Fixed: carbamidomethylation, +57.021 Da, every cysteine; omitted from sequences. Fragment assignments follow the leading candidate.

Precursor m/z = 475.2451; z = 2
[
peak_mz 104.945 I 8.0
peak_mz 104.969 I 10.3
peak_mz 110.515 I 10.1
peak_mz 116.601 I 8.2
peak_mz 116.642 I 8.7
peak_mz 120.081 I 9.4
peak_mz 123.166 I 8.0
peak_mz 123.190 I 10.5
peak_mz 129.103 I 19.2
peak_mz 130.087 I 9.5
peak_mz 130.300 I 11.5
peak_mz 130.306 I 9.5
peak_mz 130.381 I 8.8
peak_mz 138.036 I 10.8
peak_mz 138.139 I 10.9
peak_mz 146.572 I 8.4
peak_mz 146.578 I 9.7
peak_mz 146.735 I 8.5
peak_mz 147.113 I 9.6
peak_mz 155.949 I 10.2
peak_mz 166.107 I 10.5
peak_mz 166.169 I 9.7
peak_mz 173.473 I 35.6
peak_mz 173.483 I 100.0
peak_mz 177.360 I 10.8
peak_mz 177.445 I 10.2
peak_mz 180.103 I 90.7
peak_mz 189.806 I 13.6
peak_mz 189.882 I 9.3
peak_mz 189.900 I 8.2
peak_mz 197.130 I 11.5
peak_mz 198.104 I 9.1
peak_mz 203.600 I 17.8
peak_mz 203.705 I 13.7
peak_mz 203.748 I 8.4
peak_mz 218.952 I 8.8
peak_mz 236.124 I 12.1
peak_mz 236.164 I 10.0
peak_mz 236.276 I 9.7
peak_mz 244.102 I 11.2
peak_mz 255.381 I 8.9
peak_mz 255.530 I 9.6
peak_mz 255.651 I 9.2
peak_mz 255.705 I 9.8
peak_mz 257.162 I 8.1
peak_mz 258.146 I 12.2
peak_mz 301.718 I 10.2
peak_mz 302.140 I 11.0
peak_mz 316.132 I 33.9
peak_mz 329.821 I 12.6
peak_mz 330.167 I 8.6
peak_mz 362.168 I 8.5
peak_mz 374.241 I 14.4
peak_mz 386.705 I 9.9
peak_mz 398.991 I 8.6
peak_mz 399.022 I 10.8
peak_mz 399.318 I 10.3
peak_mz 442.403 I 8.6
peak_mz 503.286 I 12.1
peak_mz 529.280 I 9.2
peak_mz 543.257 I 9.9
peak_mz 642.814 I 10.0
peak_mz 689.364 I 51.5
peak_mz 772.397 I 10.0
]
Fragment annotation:
147.113	y1
374.241	y3
503.286	y4
689.364	y5
129.103	y1-H2O
130.087	y1-NH3
257.162	y2-H2O
258.146	y2-NH3
772.397	y6-CH4SO
197.130	b2-CH4SO
Possible sequences:
1. LM[Oxidation]WEVQK (probable)
Modified residues: oxidation on M2 | Chemical formula: C43H68N10O12S | Monoisotopic mass: 948.4739 Da | Mass error: +1.8 ppm | Backbone bonds with an ion: 4 of 6 | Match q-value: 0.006 | From protein: DNA-directed RNA polymerase subunit beta (rpoB, Q727C7) | Observed mass: 948.476 Da | Residues the ladder does not order: L1-M2, V5-Q6

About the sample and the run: The material is from Nitratidesulfovibrio vulgaris str. Hildenborough. Experimental condition: strain: Hildenborough DSM 644; material: whole cell pellet; treatment: no sulfamethoxazole; dose: 0 µM; medium: hydrogen, acetate, sulfate; time: day 31, late stationary phase; extract: tryptic digest of crude extract. Protease used: trypsin. Fragmentation by HCD; spectra measured on Orbitrap Fusion.